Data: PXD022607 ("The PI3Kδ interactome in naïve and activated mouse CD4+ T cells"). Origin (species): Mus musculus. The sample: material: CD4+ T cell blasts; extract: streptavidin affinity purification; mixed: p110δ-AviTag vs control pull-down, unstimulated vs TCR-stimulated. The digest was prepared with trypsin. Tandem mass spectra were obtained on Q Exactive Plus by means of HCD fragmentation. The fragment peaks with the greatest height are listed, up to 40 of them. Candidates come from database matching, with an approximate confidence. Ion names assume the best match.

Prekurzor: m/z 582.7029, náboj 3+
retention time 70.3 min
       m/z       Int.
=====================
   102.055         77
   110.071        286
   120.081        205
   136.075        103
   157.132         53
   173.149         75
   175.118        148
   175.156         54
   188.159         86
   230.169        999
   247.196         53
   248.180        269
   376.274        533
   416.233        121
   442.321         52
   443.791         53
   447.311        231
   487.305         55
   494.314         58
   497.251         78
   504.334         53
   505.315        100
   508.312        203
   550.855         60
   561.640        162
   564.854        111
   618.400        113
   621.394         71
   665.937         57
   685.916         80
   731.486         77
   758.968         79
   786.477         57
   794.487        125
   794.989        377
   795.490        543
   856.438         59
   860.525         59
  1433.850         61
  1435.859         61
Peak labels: imm E = 102.06, whole tag = 230.17, y1 = 376.27, b2 = 416.23, b4^2 = 443.79, y2-H2O = 487.31, y2 = 505.32, b5^2 = 508.31, b6^2 = 564.85, y3 = 618.40, b7^2 = 621.39, y7^2 = 665.94, b8^2 = 685.92, y4 = 731.49, y5 = 860.53
Leading candidate: [TMT6plex]-GELK[TMT6plex]ELLEK[TMT6plex] (prob. 99%)
Modified residues: a TMT 6/10/11-plex tag on the N-terminus, a TMT 6/10/11-plex tag on K4 and a TMT 6/10/11-plex tag on K9; Chemical formula: C71[13C]12H143N14[15N]3O22; Monoisotopic mass: 1745.0907 Da; Share of listed intensity explained: 44%; Backbone bonds with an ion: 6 of 8; Source protein: Filaggrin-2 (FLG2, Q5D862); Location: 31-39; Observed mass: 1745.087 Da